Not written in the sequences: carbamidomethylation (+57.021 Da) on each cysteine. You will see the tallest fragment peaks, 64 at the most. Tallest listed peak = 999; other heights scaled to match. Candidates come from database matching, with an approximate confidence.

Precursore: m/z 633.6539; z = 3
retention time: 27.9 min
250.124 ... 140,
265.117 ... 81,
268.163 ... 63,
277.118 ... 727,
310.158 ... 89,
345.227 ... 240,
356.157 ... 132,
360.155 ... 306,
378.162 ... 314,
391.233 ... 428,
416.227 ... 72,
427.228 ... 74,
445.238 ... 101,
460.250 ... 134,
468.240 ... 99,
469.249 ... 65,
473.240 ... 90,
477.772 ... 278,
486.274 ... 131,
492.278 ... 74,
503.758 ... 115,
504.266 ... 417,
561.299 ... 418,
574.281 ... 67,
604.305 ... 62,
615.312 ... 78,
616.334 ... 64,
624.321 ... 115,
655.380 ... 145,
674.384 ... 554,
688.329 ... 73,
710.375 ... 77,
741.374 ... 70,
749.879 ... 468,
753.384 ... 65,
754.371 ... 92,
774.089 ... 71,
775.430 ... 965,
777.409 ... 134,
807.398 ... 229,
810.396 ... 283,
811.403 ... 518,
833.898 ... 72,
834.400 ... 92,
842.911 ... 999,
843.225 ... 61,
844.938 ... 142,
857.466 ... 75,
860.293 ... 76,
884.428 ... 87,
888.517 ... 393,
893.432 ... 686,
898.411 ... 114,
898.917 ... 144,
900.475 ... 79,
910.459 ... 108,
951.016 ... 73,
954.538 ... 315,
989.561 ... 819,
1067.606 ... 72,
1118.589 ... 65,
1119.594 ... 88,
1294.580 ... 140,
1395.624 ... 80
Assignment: LTADYRDK(bio)FATPFK (strong)
Mods: biotinylation on K8
Monoisotopic mass: 1897.9397 Da
Mass error: +0.1 ppm
Matched intensity: 24%
Bonds covered: 6 of 13
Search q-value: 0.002
Precursor neutral mass: 1897.940 Da
Residues the ladder does not order: Y5-A10, P12-K14
Assigned peaks:
250.124 ... 140 <?>,
265.117 ... 81 <?>,
268.163 ... 63 <b3-H2O>,
277.118 ... 727 <?>,
310.158 ... 89 <?>,
345.227 ... 240 <?>,
356.157 ... 132 <?>,
360.155 ... 306 <?>,
378.162 ... 314 <?>,
391.233 ... 428 <y3>,
416.227 ... 72 <?>,
427.228 ... 74 <?>,
445.238 ... 101 <?>,
460.250 ... 134 <?>,
468.240 ... 99 <?>,
469.249 ... 65 <?>,
473.240 ... 90 <?>,
477.772 ... 278 <?>,
486.274 ... 131 <?>,
492.278 ... 74 <y4>,
503.758 ... 115 <?>,
504.266 ... 417 <?>,
561.299 ... 418 <?>,
574.281 ... 67 <?>,
604.305 ... 62 <?>,
615.312 ... 78 <?>,
616.334 ... 64 <?>,
624.321 ... 115 <?>,
655.380 ... 145 <?>,
674.384 ... 554 <?>,
688.329 ... 73 <?>,
710.375 ... 77 <?>,
741.374 ... 70 <?>,
749.879 ... 468 <y10(2+)>,
753.384 ... 65 <?>,
754.371 ... 92 <?>,
774.089 ... 71 <?>,
775.430 ... 965 <?>,
777.409 ... 134 <?>,
807.398 ... 229 <y11(2+)>,
810.396 ... 283 <?>,
811.403 ... 518 <?>,
833.898 ... 72 <y12-H2O(2+)>,
834.400 ... 92 <y12-NH3(2+)>,
842.911 ... 999 <y12(2+)>,
843.225 ... 61 <?>,
844.938 ... 142 <?>,
857.466 ... 75 <?>,
860.293 ... 76 <?>,
884.428 ... 87 <y13-H2O(2+)>,
888.517 ... 393 <?>,
893.432 ... 686 <y13(2+)>,
898.411 ... 114 <?>,
898.917 ... 144 <?>,
900.475 ... 79 <?>,
910.459 ... 108 <?>,
951.016 ... 73 <?>,
954.538 ... 315 <?>,
989.561 ... 819 <?>,
1067.606 ... 72 <?>,
1118.589 ... 65 <?>,
1119.594 ... 88 <?>,
1294.580 ... 140 <?>,
1395.624 ... 80 <?>

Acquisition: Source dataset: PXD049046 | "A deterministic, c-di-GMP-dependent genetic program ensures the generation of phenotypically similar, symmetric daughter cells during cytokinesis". Taxonomy: Myxococcus xanthus. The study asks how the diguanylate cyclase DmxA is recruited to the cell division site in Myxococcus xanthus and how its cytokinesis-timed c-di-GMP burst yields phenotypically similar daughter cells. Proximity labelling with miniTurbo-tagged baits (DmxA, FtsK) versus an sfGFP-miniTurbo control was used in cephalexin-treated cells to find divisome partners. Experimental condition: material: cells; treatment: biotin 100 µM and cephalexin 35 µg/ml; time: 4 h; medium: 1% CTT liquid medium; extract: streptavidin enrichment of biotinylated proteins, on-bead tryptic digest. The peptides come from proteins digested with trypsin. Measured on Orbitrap Exploris 480 (HCD).